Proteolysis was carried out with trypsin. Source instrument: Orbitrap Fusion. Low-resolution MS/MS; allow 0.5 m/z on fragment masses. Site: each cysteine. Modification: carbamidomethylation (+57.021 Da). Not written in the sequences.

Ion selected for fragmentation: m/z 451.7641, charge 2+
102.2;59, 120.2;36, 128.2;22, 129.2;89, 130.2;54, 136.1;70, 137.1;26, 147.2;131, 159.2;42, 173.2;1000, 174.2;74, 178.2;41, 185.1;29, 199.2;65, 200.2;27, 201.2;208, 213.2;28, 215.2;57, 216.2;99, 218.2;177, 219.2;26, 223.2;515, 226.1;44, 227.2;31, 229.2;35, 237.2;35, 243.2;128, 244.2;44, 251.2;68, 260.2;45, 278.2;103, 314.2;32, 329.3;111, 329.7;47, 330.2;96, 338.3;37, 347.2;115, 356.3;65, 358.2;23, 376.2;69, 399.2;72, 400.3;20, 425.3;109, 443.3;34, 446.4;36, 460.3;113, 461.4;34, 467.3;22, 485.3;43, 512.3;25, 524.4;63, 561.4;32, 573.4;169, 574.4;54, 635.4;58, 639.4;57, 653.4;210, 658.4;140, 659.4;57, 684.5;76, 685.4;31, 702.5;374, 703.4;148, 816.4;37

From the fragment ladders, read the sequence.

With a charge of 2+, the precursor at m/z 451.7641 amounts to 901.514 Da as a neutral molecule.

From the C-terminus, the y series, with water plus one proton (19.018) as its origin:
y1 147.2: +128.2 = K/Q
y2 218.2: +71.0 = A
y3 347.2: +129.0 = E
y4 460.3: +113.1 = L/I
y5 573.4: +113.1 = L/I
y6 702.5: +129.1 = E
Step from the last y ion to MH+: 200.0 = tentatively A + E, or L/I + S, or T + V, order unknown

Sequence with mass gaps: (200.0 Da)ELLEA(K/Q). Mass does not tell L from I, so L stands for either.

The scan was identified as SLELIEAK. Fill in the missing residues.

- SL: calculated 200.116, observed 200.0
Whole peptide: calculated 901.512 Da, measured 901.514.

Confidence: 99%
Peaks accounted for: a2 (173.2), y6 (702.5), b2 (201.2), y2 (218.2), y5 (573.4), y6 13C (703.4), y1 (147.2), y3 (347.2), y4 (460.3), y3-H2O (329.3), b4-H2O (425.3), y5-H2O^2+ (278.2), y1-H2O (129.2), y6-H2O (684.5), y5 13C (574.4), y4 13C (461.4)